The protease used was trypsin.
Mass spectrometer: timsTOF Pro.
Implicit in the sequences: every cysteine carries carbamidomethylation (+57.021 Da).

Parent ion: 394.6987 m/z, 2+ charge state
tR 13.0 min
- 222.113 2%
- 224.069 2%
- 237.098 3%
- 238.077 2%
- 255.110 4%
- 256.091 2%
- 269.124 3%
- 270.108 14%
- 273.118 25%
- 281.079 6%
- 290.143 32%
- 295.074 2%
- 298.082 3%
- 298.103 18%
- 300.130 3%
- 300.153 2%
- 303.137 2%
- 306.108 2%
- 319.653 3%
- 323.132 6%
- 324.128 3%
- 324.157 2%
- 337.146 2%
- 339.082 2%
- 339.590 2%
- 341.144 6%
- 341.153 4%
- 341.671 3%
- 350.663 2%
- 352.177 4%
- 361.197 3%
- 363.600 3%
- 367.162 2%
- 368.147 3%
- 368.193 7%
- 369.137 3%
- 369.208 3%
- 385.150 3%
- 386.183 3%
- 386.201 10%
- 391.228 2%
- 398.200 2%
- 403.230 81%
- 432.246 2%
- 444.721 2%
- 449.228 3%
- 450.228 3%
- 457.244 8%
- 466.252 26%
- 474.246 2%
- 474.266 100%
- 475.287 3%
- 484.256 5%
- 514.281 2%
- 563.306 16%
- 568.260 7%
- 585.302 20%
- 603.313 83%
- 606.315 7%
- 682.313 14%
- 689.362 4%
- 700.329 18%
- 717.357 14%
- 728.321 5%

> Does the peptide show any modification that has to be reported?
No.

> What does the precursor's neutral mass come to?
M = (m/z − 1.00728) × 2 = 787.383 Da.

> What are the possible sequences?
ANEALDR (firm, 99%)

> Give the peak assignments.
273.118,y2-17
290.143,y2
298.103,b3-17
350.663,y6-17^2
369.137,b4-17
386.183,p-17^2
386.201,y3-17
403.230,y3
457.244,y4-17
474.266,y4
585.302,y5-18
603.313,y5
700.329,y6-17
717.357,y6

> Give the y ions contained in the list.
y2, y3, y4, y5 and y6.